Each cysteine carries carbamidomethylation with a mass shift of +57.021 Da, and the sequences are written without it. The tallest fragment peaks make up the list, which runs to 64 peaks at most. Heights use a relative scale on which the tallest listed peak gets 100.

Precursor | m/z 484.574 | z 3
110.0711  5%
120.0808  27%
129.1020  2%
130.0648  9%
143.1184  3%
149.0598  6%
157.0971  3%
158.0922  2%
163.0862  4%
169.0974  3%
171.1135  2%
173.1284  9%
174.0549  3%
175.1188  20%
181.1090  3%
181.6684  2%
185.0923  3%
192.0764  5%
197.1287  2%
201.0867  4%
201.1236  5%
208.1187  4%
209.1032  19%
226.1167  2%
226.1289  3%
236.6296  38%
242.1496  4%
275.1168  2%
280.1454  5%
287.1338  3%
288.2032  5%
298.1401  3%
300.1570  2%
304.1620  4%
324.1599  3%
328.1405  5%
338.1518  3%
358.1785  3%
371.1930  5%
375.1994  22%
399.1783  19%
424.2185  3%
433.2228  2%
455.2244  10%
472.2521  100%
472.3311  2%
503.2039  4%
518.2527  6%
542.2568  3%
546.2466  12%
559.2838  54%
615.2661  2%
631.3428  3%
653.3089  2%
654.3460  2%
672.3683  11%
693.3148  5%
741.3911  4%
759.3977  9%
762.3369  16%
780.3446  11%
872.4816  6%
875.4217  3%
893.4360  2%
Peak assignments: y1 at 175.1188, y2 at 304.1620, y3 at 375.1994, y4 at 472.2521, y4++ at 236.6296, y5 at 559.2838, y5++ at 280.1454, y6 at 672.3683, y7 at 759.3977, b2 at 209.1032, b3 at 399.1783, b4 at 546.2466, b5 at 693.3148, b6 at 780.3446, b7 at 893.4360, y1-NH3 at 158.0922, y2-NH3 at 287.1338, y4-NH3 at 455.2244, y5-NH3 at 542.2568, y7-H2O at 741.3911, b5-H2O++ at 338.1518, b6-H2O at 762.3369, b7-H2O at 875.4217, a2 at 181.1090, a4 at 518.2527, int(SP-CO) at 157.0971, int(PA) at 169.0974, int(SL-CO) at 173.1284, int(SP) at 185.0923, int(AE) at 201.0867, int(SL) at 201.1236, int(PAE) at 298.1401, int(HW(kyn)) at 328.1405, immonium H at 110.0711, immonium F at 120.0808
Candidate sequences:
  AHW(kyn)FFSLSPAER | 90%
Mods: oxidation to kynurenine on W3
Chemical formula: C68H94N18O18
Monoisotopic mass: 1450.6993 Da
Cleavages seen: 10 of 11
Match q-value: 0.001
From protein: Conserved protein (Rv0455c, O53740)
Protein's organism: Mycobacterium tuberculosis
Residues whose order the peaks leave open: A1-H2

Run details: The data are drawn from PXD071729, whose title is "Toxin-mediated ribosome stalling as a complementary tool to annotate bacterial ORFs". The biological material was derived from Mycobacterium tuberculosis H37Rv. The protease here was trypsin. What were the spectra measured on? Orbitrap Eclipse.